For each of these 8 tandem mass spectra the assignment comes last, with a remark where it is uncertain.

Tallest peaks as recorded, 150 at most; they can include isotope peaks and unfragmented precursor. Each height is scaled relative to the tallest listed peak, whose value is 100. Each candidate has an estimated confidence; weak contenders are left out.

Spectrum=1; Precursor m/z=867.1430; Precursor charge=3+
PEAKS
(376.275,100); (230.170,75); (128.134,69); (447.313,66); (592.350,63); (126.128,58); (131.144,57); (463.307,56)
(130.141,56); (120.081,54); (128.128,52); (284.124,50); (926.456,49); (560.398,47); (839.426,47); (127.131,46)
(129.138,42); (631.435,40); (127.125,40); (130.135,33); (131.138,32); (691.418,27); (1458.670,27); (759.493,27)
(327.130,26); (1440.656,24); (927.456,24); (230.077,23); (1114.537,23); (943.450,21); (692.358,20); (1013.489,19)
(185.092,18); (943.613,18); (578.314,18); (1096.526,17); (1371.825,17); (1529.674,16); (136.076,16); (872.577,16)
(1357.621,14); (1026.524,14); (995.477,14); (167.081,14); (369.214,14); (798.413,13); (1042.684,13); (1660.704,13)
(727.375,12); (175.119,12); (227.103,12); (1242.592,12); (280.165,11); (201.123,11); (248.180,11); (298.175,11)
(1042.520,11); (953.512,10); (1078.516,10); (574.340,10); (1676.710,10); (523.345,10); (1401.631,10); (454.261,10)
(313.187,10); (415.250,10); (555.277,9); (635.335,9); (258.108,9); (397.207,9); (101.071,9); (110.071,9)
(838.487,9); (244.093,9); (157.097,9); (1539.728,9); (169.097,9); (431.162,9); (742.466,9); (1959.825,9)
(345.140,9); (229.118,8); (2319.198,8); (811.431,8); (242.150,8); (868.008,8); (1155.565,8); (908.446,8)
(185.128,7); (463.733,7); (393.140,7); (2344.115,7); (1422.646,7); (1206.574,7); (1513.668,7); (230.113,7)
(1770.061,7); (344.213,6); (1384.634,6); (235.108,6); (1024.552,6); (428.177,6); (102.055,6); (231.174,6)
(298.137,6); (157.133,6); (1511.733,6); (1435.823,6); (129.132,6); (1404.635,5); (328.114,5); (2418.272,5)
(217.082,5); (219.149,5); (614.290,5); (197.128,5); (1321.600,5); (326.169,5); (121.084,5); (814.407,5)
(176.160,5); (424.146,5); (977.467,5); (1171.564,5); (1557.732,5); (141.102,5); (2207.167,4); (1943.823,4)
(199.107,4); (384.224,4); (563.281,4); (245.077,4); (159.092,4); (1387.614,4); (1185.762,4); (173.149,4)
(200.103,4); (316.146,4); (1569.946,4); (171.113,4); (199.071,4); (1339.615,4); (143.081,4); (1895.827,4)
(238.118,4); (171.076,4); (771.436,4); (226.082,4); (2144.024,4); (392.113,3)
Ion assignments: 376.28 (y1 +K(tmt)), 447.31 (y2 +A), 560.40 (y3 +L), 631.44 (y4 +A), 759.49 (y5 +Q), 872.58 (y6 +L), 943.61 (y7 +A), 1042.68 (y8 +V), 344.21 (b1 +(tmt)-N), 415.25 (b2 +A), 578.31 (b3 +Y), 635.34 (b4 +G), 692.36 (b5 +G), 839.43 (b6 +F), 926.46 (b7 +S), 1013.49 (b8 +S), 1114.54 (b9 +T), 1242.59 (b10 +Q), 1357.62 (b11 +D), 1458.67 (b12 +T), 1557.73 (b13 +V), 742.47 (y5-NH3), 908.45 (b7-H2O), 995.48 (b8-H2O), 1096.53 (b9-H2O), 1339.62 (b11-H2O), 1440.66 (b12-H2O), 1539.73 (b13-H2O), 811.43 (a6), 157.13 (AL-CO internal), 171.11 (VA internal), 185.13 (AL internal), 199.07 (DT-H2O internal), 200.10 (QA internal), 201.12 (TV internal), 217.08 (DT internal), 230.11 (TQ internal), 235.11 (AY internal), 242.15 (LQ internal), 244.09 (QD internal), 313.19 (ALQ internal), 327.13 (TQD-H2O internal), 345.14 (TQD internal), 384.22 (ALQA internal), 101.07 (immonium Q), 120.08 (immonium F), 136.08 (immonium Y), 230.17 (cleaved tag), 126.13 (reporter ion), 127.13 (reporter ion), 127.13 (reporter ion), 128.13 (reporter ion), 128.13 (reporter ion), 129.13 (reporter ion), 129.14 (reporter ion), 130.14 (reporter ion), 130.14 (reporter ion), 131.14 (reporter ion), 131.14 (reporter ion), 121.08 (immonium F isotope), 231.17 (cleaved tag isotope), 927.46 (b7 isotope)
Peptide call: (tmt)-NAYGGFSSTQDTVVALQALAK(tmt) (0.99)
Mods: a TMT 6/10/11-plex tag on the N-terminus and a TMT 6/10/11-plex tag on K21; Precursor mass error: +0.5 ppm; Measured neutral mass: 2598.407 Da

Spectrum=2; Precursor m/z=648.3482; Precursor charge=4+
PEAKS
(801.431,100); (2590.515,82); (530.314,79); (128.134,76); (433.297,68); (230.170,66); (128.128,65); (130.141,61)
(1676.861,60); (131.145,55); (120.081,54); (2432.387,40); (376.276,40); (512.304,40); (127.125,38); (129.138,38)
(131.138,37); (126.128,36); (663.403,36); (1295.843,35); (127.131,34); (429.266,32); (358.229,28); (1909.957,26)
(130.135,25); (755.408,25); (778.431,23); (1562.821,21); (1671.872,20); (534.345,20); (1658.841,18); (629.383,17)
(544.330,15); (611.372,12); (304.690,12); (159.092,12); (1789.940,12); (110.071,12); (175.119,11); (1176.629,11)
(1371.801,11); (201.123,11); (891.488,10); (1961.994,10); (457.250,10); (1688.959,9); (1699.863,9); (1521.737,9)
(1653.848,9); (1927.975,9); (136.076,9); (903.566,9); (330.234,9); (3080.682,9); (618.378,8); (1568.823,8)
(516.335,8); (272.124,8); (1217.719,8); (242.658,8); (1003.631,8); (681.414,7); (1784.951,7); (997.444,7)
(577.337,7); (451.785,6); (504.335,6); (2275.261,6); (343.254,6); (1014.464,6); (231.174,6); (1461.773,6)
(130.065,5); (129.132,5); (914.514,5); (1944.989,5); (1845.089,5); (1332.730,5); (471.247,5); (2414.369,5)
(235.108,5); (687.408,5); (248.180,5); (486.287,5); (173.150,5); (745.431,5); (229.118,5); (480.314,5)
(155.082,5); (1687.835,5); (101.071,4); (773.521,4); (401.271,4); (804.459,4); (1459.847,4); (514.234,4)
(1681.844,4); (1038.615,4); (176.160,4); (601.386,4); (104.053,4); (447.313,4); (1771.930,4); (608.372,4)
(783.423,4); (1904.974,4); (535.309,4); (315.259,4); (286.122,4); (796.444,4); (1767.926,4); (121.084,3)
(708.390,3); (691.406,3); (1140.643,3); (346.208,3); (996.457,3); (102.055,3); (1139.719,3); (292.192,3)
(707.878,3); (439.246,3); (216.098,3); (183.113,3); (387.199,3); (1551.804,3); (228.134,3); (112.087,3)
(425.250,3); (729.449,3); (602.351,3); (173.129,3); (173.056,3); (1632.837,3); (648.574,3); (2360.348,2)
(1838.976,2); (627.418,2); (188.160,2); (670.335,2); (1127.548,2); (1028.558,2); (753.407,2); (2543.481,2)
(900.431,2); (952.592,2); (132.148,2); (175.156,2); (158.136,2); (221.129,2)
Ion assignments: 376.28 (y1 +K(tmt)), 433.30 (y2 +G), 534.35 (y3 +T), 681.41 (y4 +F), 778.43 (y5 +D(-h2o)), 1176.63 (y9), 1332.73 (y10 +R), 1461.77 (y11 +E), 1562.82 (y12 +T), 1676.86 (y13 +N), 1789.94 (y14 +I), 1904.97 (y15 +D), 1961.99 (y16 +G), 358.23 (b1 +(tmt)-Q), 429.27 (b2 +A), 530.31 (b3 +T), 629.38 (b4 +V), 801.43 (b6 +GD), 914.51 (b7 +I), 1028.56 (b8 +N), 707.88 (b11++ +TER), 1568.82 (b13 +PG), 1699.86 (b14 +M), 1909.96 (b16 +LD(-h2o)), 516.34 (y3-H2O), 663.40 (y4-H2O), 1658.84 (y13-H2O), 1771.93 (y14-H2O), 512.30 (b3-H2O), 611.37 (b4-H2O), 783.42 (b6-H2O), 1551.80 (b13-NH3), 1681.84 (b14-H2O), 330.23 (a1), 401.27 (a2), 601.39 (a4), 1671.87 (a14), 155.08 (PG internal), 173.06 (GD internal), 173.13 (TV-CO internal), 183.11 (TV-H2O internal), 201.12 (TV internal), 216.10 (NT internal), 228.13 (IN internal), 229.12 (DI internal), 272.12 (VGD internal), 286.12 (PGM internal), 387.20 (TER internal), 101.07 (immonium Q), 102.06 (immonium E), 104.05 (immonium M), 112.09 (immonium R-NH3), 120.08 (immonium F), 230.17 (cleaved tag), 126.13 (reporter ion), 127.13 (reporter ion), 127.13 (reporter ion), 128.13 (reporter ion), 128.13 (reporter ion), 129.13 (reporter ion), 129.14 (reporter ion), 130.14 (reporter ion), 130.14 (reporter ion), 131.14 (reporter ion), 131.15 (reporter ion), 121.08 (immonium F isotope), 132.15 (reporter ion isotope), 231.17 (cleaved tag isotope)
Peptide call: (tmt)-QATVGDINTERPGMLD(-h2o)FTGK(tmt) (0.75)
Measured neutral mass: 2589.364 Da

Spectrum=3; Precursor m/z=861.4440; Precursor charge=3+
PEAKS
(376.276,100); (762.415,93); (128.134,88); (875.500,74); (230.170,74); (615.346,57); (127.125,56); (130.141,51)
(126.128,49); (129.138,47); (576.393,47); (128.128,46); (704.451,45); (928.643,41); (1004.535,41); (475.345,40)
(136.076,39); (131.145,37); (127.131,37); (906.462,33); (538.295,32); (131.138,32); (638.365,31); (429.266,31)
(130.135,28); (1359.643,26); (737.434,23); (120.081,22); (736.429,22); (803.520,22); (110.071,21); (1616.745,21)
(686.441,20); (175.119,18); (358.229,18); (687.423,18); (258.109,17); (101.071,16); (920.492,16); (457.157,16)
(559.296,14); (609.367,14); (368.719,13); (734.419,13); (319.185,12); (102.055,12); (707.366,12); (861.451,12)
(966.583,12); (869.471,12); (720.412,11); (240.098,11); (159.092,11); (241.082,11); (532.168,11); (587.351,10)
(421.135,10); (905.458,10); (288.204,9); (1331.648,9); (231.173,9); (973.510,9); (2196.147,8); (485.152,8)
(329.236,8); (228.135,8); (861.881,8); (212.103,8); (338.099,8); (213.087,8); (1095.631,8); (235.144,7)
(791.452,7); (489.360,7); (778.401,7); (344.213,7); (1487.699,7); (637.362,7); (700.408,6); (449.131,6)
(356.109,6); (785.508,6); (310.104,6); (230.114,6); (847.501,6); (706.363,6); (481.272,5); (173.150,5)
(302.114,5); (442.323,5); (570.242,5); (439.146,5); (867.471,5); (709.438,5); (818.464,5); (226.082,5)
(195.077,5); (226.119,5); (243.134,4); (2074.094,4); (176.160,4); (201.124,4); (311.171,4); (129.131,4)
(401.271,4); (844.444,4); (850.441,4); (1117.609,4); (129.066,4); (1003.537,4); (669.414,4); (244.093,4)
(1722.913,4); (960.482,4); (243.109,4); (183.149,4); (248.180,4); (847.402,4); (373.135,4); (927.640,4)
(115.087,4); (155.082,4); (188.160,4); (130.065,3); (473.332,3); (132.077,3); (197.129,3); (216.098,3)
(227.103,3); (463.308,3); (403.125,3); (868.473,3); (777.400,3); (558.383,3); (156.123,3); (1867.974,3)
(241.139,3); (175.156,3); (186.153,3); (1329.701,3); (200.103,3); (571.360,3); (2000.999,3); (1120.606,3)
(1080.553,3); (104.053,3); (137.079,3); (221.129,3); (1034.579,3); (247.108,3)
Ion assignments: 376.28 (y1 +K(tmt)), 475.35 (y2 +V), 576.39 (y3 +T), 704.45 (y4 +Q), 803.52 (y5 +V), 966.58 (y6 +Y), 1095.63 (y7 +E), 358.23 (b1 +(tmt)-Q), 429.27 (b2 +A), 615.35 (b3 +W), 762.42 (b4 +F), 875.50 (b5 +I), 1004.54 (b6 +E), 1359.64 (b9 +N(-nh3)EE), 1487.70 (b10 +Q), 1616.75 (b11 +E), 558.38 (y3-H2O), 686.44 (y4-H2O), 687.42 (y4-NH3), 344.21 (y4-NH3++), 785.51 (y5-H2O), 401.27 (a2), 587.35 (a3), 734.42 (a4), 847.50 (a5), 1331.65 (a9), 861.45 (parent+++), 201.12 (TV internal), 212.10 (QT-H2O internal), 228.14 (VQ internal), 230.11 (QT internal), 240.10 (EQ-H2O internal), 243.13 (IE internal), 258.11 (EQ internal), 338.10 (EN(-nh3)E-H2O internal), 356.11 (EN(-nh3)E internal), 485.15 (EN(-nh3)EE internal), 101.07 (immonium Q), 102.06 (immonium E), 120.08 (immonium F), 136.08 (immonium Y), 159.09 (immonium W), 230.17 (cleaved tag), 126.13 (reporter ion), 127.13 (reporter ion), 127.13 (reporter ion), 128.13 (reporter ion), 128.13 (reporter ion), 129.13 (reporter ion), 129.14 (reporter ion), 130.14 (reporter ion), 130.14 (reporter ion), 131.14 (reporter ion), 131.15 (reporter ion), 137.08 (immonium Y isotope), 231.17 (cleaved tag isotope)
Peptide call: (tmt)-QAWFIEN(-nh3)EEQEYVQTVK(tmt) (0.70)
Measured neutral mass: 2581.310 Da

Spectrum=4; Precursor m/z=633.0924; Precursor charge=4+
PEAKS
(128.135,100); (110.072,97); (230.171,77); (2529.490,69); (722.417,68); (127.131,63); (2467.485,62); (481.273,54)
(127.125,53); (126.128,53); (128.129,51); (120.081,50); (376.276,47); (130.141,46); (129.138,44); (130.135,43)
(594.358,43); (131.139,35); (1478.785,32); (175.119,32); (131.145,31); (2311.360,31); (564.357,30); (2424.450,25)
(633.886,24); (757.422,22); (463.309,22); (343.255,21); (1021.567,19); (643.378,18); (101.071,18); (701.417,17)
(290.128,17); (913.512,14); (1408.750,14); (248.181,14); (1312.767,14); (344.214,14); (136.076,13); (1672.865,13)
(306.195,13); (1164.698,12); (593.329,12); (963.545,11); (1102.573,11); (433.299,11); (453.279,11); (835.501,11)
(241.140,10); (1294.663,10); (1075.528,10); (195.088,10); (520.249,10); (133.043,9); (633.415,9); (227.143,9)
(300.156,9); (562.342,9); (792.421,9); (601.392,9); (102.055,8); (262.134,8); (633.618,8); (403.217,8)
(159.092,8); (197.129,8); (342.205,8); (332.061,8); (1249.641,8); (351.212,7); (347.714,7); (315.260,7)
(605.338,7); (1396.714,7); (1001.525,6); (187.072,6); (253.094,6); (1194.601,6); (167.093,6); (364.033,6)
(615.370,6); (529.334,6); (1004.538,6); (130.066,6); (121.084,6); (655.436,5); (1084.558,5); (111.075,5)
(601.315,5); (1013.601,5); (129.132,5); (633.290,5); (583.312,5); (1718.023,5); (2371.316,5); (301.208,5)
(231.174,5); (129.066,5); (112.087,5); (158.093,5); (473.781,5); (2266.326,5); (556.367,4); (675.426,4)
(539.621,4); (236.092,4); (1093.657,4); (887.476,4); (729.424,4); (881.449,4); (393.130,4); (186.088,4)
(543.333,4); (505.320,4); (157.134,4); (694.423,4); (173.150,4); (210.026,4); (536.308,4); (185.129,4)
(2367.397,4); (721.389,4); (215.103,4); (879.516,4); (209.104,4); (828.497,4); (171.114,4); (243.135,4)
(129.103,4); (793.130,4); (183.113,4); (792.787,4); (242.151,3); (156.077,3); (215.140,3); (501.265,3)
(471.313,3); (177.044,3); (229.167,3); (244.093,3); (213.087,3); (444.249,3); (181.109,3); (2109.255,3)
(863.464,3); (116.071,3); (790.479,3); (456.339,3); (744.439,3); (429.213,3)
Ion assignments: 175.12 (y1 +R), 583.31 (y7++), 1294.66 (y8 +E), 1478.79 (y10 +AL), 1672.87 (y12 +GH), 343.26 (b1 +(tmt)-L), 529.33 (b2 +W), 643.38 (b3 +N), 757.42 (b4 +N), 913.51 (b6 +VG), 158.09 (y1-NH3), 1084.56 (y16-H2O++), 315.26 (a1), 729.42 (a4), 102.06 (immonium E), 110.07 (immonium H), 112.09 (immonium R-NH3), 120.08 (immonium F), 159.09 (immonium W), 230.17 (cleaved tag), 126.13 (reporter ion), 127.13 (reporter ion), 127.13 (reporter ion), 128.13 (reporter ion), 128.14 (reporter ion), 129.13 (reporter ion), 129.14 (reporter ion), 130.14 (reporter ion), 130.14 (reporter ion), 131.14 (reporter ion), 131.15 (reporter ion), 111.08 (immonium H isotope), 121.08 (immonium F isotope), 231.17 (cleaved tag isotope)
Peptide call: (tmt)-LWNNVGHALENEK(tmt)NFER as its M+1 isotope (0.99)
Mods: a TMT 6/10/11-plex tag on the N-terminus and a TMT 6/10/11-plex tag on K13; Measured neutral mass: 2528.340 Da (M+1 peak)

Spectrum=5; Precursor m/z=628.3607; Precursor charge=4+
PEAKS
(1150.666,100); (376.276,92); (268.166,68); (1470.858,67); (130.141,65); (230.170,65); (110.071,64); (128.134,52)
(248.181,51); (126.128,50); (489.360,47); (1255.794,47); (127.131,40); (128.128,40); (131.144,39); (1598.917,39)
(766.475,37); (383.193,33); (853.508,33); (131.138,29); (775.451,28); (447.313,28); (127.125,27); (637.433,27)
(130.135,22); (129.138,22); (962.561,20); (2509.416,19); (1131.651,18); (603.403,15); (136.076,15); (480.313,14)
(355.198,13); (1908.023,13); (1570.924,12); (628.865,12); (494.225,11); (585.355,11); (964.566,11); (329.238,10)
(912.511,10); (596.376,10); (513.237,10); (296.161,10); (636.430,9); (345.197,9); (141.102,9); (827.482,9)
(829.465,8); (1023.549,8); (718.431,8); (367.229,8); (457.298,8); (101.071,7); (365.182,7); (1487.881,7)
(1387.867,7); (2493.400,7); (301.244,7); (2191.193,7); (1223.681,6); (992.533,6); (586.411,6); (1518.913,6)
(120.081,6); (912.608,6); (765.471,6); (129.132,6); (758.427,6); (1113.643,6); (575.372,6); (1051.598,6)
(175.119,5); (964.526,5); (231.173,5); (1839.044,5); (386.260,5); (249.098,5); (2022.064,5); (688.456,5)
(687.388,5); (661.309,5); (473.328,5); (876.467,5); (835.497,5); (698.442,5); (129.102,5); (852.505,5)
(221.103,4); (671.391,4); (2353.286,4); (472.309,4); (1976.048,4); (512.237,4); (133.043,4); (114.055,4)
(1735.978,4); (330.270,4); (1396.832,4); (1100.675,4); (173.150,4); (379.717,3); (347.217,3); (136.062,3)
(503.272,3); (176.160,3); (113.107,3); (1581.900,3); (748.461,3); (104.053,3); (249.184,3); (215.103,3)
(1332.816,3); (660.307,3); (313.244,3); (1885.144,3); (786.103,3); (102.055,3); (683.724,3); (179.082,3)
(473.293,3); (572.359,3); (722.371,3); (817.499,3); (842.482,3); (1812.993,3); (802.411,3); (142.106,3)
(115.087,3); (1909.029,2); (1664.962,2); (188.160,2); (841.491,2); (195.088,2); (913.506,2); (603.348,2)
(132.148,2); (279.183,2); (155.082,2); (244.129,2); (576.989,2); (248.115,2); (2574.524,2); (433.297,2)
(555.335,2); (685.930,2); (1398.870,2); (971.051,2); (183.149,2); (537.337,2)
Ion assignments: 376.28 (y1 +K(tmt)), 447.31 (y2 +A), 575.37 (y3 +Q), 688.46 (y4 +L), 817.50 (y5 +E), 1387.87 (y8 +NK(tmt)V), 1518.91 (y9 +M), 841.49 (y10++ +Y), 473.29 (b2 +(tmt)-KD), 572.36 (b3 +V), 687.39 (b4 +D), 758.43 (b5 +A), 379.72 (b5++), 829.47 (b6 +A), 992.53 (b7 +Y), 685.93 (y8-NH3++), 1664.96 (y10-NH3), 1735.98 (y11-NH3), 555.34 (b3-NH3), 1023.55 (b14-H2O++), 330.27 (a1), 964.53 (a7), 101.07 (immonium Q), 102.06 (immonium E), 104.05 (immonium M), 136.08 (immonium Y), 230.17 (cleaved tag), 126.13 (reporter ion), 127.13 (reporter ion), 127.13 (reporter ion), 128.13 (reporter ion), 128.13 (reporter ion), 129.13 (reporter ion), 129.14 (reporter ion), 130.14 (reporter ion), 130.14 (reporter ion), 131.14 (reporter ion), 131.14 (reporter ion), 132.15 (reporter ion isotope), 231.17 (cleaved tag isotope)
Peptide call: (tmt)-KDVDAAYMNK(tmt)VELQAK(tmt) (0.60); alternatively K(tmt)DVDAAYMNK(tmt)VELQAK(tmt) (0.25)
Measured neutral mass: 2509.414 Da

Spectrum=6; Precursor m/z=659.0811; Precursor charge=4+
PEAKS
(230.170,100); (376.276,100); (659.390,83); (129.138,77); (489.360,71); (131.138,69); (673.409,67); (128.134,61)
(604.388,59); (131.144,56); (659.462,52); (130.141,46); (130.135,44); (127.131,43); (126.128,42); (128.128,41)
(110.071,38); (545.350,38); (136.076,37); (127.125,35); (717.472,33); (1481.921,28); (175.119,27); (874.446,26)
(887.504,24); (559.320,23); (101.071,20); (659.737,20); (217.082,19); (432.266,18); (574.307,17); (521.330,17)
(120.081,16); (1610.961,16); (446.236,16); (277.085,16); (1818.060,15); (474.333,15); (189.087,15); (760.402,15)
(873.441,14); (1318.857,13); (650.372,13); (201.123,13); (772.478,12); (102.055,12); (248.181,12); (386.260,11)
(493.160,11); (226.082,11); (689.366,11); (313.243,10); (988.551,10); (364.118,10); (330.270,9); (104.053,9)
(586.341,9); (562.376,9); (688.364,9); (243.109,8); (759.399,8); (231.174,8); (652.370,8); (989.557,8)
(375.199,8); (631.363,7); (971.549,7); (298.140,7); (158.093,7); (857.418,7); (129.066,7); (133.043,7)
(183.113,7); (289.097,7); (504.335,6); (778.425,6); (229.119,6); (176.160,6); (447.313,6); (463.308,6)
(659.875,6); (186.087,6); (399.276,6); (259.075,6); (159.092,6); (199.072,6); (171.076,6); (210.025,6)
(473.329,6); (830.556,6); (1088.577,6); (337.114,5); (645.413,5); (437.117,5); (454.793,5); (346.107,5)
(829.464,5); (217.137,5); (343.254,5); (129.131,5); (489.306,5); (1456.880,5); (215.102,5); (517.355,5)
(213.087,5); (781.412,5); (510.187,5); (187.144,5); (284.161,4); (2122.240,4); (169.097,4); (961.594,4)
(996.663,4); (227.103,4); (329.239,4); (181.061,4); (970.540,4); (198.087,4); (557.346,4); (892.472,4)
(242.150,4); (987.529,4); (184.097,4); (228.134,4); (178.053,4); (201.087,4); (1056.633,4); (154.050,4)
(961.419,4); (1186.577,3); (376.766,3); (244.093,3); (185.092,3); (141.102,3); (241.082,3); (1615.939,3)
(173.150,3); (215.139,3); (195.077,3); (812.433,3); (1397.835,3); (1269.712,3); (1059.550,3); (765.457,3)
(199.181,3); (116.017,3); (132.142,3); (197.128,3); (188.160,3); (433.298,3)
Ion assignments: 376.28 (y1 +K(tmt)), 489.36 (y2 +I), 604.39 (y3 +D), 717.47 (y4 +L), 830.56 (y5 +L), 961.59 (y6 +M), 1318.86 (y7 +K(tmt)), 1481.92 (y8 +Y), 1610.96 (y9 +E), 217.08 (b2 +SE), 364.12 (b3 +M(ox)), 493.16 (b4 +E), 199.07 (b2-H2O), 346.11 (b3-H2O), 189.09 (a2), 437.12 (M(ox)EC(cam) internal), 650.37 (EYK(tmt) internal), 652.37 (YK(tmt)M internal), 765.46 (YK(tmt)ML internal), 778.43 (QEYK(tmt) internal), 781.41 (EYK(tmt)M internal), 101.07 (immonium Q), 102.06 (immonium E), 104.05 (immonium M), 133.04 (immonium C(cam)), 136.08 (immonium Y), 230.17 (cleaved tag), 126.13 (reporter ion), 127.13 (reporter ion), 127.13 (reporter ion), 128.13 (reporter ion), 128.13 (reporter ion), 129.13 (reporter ion), 129.14 (reporter ion), 130.14 (reporter ion), 130.14 (reporter ion), 131.14 (reporter ion), 131.14 (reporter ion), 132.14 (reporter ion isotope), 231.17 (cleaved tag isotope)
Peptide call: SEM(ox)EC(cam)QNQEYK(tmt)MLLDIK(tmt) (0.99)
Mods: oxidation on M3, carbamidomethylation on C5, a TMT 6/10/11-plex tag on K11 and a TMT 6/10/11-plex tag on K17; Precursor mass error: +0.0 ppm; Measured neutral mass: 2632.295 Da

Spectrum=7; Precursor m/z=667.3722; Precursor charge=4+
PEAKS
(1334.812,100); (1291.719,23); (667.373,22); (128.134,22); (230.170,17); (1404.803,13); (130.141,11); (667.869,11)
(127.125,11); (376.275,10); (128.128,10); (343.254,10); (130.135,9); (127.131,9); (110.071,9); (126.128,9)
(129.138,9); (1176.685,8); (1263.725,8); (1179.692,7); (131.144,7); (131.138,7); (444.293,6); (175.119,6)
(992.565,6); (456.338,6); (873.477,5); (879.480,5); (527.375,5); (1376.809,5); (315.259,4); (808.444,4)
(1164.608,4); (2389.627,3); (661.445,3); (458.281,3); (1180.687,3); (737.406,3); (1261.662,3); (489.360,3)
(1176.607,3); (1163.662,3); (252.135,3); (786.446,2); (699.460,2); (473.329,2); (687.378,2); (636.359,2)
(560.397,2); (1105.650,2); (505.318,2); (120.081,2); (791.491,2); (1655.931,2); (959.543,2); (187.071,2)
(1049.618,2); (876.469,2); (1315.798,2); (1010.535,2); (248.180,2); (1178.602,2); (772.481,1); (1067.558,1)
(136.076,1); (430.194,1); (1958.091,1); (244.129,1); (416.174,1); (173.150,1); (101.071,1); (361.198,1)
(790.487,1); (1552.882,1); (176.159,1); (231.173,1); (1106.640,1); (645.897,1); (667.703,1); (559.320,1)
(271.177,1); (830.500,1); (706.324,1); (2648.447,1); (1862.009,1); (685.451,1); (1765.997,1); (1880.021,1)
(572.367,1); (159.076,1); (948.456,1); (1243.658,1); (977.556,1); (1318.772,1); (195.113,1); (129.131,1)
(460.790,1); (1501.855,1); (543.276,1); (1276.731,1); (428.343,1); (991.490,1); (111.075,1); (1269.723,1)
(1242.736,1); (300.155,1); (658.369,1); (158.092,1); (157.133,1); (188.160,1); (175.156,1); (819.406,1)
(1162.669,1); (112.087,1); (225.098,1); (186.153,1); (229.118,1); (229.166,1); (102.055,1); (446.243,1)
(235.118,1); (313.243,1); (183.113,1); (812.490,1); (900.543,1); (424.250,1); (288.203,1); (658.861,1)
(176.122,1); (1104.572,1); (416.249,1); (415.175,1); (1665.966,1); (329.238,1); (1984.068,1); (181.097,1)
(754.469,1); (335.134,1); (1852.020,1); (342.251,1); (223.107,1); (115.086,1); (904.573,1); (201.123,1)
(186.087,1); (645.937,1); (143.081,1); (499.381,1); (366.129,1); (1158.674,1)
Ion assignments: 175.12 (y1 +R), 288.20 (y2 +L), 444.29 (y4 +GV), 559.32 (y5 +D), 687.38 (y6 +Q), 786.45 (y7 +V), 873.48 (y8 +S), 1010.54 (y9 +H), 1067.56 (y10 +G), 1164.61 (y11 +P), 1261.66 (y12 +P), 416.25 (b1 +(tmt)-W), 460.79 (b3++ +FK(tmt)), 1049.62 (b4 +E), 1163.66 (b6 +GG), 1291.72 (b7 +Q), 1404.80 (b8 +L), 1501.86 (b9 +P), 1655.93 (b11 +PG), 1880.02 (b13 +HS), 158.09 (y1-NH3), 271.18 (y2-NH3), 1243.66 (y12-H2O), 1862.01 (b13-H2O), 1263.73 (a7), 1376.81 (a8), 1852.02 (a13), 252.14 (PPG internal), 430.19 (SVQD internal), 101.07 (immonium Q), 102.06 (immonium E), 110.07 (immonium H), 112.09 (immonium R-NH3), 120.08 (immonium F), 230.17 (cleaved tag), 126.13 (reporter ion), 127.13 (reporter ion), 127.13 (reporter ion), 128.13 (reporter ion), 128.13 (reporter ion), 129.13 (reporter ion), 129.14 (reporter ion), 130.14 (reporter ion), 130.14 (reporter ion), 131.14 (reporter ion), 131.14 (reporter ion), 111.08 (immonium H isotope), 176.12 (y1 isotope), 231.17 (cleaved tag isotope)
Peptide call: (tmt)-WFK(tmt)EGGQLPPGHSVQDGVLR as its M+1 isotope (0.99)
Mods: a TMT 6/10/11-plex tag on the N-terminus and a TMT 6/10/11-plex tag on K3; Measured neutral mass: 2665.460 Da (M+1 peak)

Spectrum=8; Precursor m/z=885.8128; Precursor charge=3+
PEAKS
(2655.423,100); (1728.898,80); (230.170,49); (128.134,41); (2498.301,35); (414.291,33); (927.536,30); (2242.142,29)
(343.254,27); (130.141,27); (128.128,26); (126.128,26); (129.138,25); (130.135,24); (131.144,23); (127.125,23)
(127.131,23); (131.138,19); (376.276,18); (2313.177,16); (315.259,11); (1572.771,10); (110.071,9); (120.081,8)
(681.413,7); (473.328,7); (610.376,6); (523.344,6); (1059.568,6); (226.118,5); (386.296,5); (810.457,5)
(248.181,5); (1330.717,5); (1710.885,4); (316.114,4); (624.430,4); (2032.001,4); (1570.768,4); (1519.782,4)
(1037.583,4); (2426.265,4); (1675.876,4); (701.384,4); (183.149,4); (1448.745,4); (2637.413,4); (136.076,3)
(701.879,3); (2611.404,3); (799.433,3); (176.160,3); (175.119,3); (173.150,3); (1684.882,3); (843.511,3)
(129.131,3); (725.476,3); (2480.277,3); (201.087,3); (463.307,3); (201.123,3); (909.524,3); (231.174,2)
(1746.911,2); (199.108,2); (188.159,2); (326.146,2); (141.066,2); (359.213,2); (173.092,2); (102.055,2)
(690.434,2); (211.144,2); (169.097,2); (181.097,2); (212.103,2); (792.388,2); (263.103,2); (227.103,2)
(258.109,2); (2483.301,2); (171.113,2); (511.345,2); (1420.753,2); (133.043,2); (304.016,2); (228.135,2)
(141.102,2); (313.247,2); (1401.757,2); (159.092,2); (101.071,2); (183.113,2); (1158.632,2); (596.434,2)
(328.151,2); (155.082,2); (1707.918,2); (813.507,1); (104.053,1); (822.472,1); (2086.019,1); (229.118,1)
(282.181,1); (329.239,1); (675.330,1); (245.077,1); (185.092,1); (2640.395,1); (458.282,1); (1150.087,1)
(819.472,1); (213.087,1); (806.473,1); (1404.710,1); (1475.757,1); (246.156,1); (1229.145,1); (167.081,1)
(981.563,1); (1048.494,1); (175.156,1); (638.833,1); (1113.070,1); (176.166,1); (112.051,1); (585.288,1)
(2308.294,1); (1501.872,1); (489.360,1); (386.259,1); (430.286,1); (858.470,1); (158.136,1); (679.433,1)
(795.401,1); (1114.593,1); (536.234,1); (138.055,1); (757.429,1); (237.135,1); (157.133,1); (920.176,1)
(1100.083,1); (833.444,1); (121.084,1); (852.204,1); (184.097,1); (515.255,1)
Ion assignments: -
Peptide call: unidentified
Measured neutral mass: 2654.417 Da

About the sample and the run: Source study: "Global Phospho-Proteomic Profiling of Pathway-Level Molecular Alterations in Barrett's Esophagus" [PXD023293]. Source organism: Homo sapiens. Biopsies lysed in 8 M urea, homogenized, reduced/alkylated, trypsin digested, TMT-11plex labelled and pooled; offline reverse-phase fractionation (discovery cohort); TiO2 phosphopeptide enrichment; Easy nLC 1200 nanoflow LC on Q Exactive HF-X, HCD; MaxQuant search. Digestion of the proteins employed trypsin. Measurements were performed with Q Exactive HF-X as the instrument. Fragment peaks have been charge-reduced to 1+ wherever their charge could be determined.